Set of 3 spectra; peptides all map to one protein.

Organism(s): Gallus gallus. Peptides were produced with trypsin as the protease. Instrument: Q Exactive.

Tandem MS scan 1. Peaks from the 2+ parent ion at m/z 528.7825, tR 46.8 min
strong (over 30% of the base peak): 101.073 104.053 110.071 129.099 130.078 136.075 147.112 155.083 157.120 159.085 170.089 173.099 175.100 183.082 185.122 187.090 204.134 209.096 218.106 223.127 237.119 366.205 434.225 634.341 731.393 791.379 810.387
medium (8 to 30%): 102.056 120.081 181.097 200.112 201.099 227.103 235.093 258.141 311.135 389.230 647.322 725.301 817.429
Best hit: EPVPSITEGK
Confidence: 99%
Other candidates: none found
Matched peaks: [(102.056, "a1"), (147.112, "y1"), (204.134, "y2"), (227.103, "b2"), (434.225, "y4"), (634.341, "y6"), (731.393, "y7")]

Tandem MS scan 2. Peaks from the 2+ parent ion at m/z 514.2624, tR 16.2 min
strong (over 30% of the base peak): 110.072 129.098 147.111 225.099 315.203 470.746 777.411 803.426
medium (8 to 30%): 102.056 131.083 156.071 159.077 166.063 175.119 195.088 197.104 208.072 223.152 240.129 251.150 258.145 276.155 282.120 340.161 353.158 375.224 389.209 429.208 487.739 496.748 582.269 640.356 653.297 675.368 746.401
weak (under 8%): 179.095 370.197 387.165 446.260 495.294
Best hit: SHGATGAAVEK
Confidence: 99%
Other candidates: none found
Matched peaks: [(102.056, "imm E"), (110.072, "imm H"), (131.083, "int TG-CO"), (147.111, "y1"), (159.077, "int TG"), (195.088, "int HG"), (197.104, "a2"), (225.099, "b2"), (258.145, "y2-H2O"), (276.155, "y2"), (282.120, "b3"), (353.158, "b4"), (375.224, "y3"), (446.260, "y4"), (470.746, "y10(2+)"), (582.269, "b7"), (653.297, "b8"), (675.368, "y7"), (746.401, "y8"), (803.426, "y9")]

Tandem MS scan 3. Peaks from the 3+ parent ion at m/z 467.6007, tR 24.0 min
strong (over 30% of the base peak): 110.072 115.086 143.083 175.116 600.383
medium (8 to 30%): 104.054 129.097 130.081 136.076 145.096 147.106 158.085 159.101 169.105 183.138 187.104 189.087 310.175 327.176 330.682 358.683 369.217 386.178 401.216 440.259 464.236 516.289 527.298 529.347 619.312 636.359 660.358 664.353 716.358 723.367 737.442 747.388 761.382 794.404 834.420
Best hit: RLEQHHAQLLR
Confidence: 99%
Other candidates: none found
Matched peaks: [(110.072, "imm H"), (175.116, "y1"), (369.217, "y6(2+)"), (401.216, "b6(2+)"), (527.298, "b4"), (529.347, "y4"), (600.383, "y5"), (636.359, "a5"), (664.353, "b5"), (737.442, "y6")]
Probably co-isolated: VSSPVTSEK (2+), giving y4 464.236, y6 660.358, y7 747.388, y8 834.420

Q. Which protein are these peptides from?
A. Caveolae associated protein 2 (PRKCDBP, A0A8V0Y807).

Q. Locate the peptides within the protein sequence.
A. SHGATGAAVEK (72-82), RLEQHHAQLLR (110-120), EPVPSITEGK (143-152).

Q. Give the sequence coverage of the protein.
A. Of the 392 residues in the protein, the peptides cover 32, or 8%.